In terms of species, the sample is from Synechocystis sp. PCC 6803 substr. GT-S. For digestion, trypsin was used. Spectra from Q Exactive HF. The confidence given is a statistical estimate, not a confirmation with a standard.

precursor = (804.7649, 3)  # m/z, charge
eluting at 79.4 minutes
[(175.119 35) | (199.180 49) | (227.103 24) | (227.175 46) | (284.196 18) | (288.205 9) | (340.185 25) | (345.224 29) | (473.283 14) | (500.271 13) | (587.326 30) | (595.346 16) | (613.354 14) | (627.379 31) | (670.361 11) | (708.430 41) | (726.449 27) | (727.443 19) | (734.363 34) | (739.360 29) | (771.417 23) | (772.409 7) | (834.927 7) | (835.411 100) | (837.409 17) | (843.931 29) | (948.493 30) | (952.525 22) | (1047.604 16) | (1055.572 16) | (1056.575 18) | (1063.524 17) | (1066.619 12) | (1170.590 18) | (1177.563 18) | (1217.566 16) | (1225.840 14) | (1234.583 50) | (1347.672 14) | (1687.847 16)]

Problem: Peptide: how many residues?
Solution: 22 residues in total.

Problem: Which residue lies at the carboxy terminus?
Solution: Arginine (R)

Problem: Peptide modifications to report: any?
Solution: Yes. To be listed: oxidation on M17.

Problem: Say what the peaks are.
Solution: 175.119 y1, 199.180 a2, 227.103 int(PE), 227.175 b2, 284.196 int(LIG), 288.205 y2, 340.185 int(PEI), 345.224 y3, 473.283 y4, 587.326 y5, 627.379 b6, 670.361 y6-CH4SO, 708.430 b7-H2O, 734.363 y6, 834.927 y15-H2O++, 835.411 y7, 843.931 y15++, 948.493 y8, 952.525 b9, 1047.604 b10-H2O, 1063.524 y9, 1170.590 y11-CH4SO, 1177.563 y10, 1217.566 y11-NH3, 1234.583 y11, 1347.672 y12

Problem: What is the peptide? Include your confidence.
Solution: LLIGETVPEILGNDLTM[Oxidation]NQGIR
Conf.: 99%

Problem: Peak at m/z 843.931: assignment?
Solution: The signal at m/z 843.931 is annotated y15++: the last 15 residues (PEILGNDLTMNQGIR), charge 2+.

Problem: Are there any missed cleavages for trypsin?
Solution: Missed cleavages: none.

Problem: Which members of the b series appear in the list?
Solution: b2, b6 and b9.

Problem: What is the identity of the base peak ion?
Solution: It is y7 at m/z 835.411: the last 7 residues (TMNQGIR), charge 1+.